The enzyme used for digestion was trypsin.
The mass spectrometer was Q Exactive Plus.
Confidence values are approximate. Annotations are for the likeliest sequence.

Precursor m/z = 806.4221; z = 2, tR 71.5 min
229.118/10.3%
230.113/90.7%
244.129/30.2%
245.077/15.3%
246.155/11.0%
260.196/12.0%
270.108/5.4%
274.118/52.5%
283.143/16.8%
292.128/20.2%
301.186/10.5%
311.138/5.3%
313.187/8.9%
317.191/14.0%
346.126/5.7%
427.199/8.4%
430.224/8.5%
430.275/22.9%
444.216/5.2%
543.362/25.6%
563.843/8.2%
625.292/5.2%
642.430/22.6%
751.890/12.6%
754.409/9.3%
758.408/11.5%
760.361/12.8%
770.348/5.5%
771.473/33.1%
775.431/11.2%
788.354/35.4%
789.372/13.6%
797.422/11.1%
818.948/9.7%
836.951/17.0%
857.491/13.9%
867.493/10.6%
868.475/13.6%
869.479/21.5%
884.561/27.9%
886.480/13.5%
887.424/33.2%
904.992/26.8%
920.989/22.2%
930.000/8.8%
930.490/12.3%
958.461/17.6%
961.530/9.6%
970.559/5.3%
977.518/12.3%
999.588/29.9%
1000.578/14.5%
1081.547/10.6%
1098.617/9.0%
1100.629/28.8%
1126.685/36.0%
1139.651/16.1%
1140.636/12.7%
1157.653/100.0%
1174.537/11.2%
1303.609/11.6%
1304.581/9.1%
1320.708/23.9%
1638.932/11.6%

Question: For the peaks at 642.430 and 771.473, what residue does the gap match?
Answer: Observed difference: 129.043. Matching residue: glutamate (E). Residue mass: 129.043.

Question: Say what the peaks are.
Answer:
y2: 246.16
y3: 317.19
y4: 430.28
y5: 543.36
y6: 642.43
y7: 771.47
y8: 884.56
y9: 999.59
y10: 1100.63
y11: 1157.65
y12: 1320.71
b3: 292.13
y11-H2O: 1139.65
y11-NH3: 1140.64
b3-H2O: 274.12
precursor-H2O++: 797.42

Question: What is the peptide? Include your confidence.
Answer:
- GSFYGTDLEVILAAR - 0.99

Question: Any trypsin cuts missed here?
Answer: No missed sites.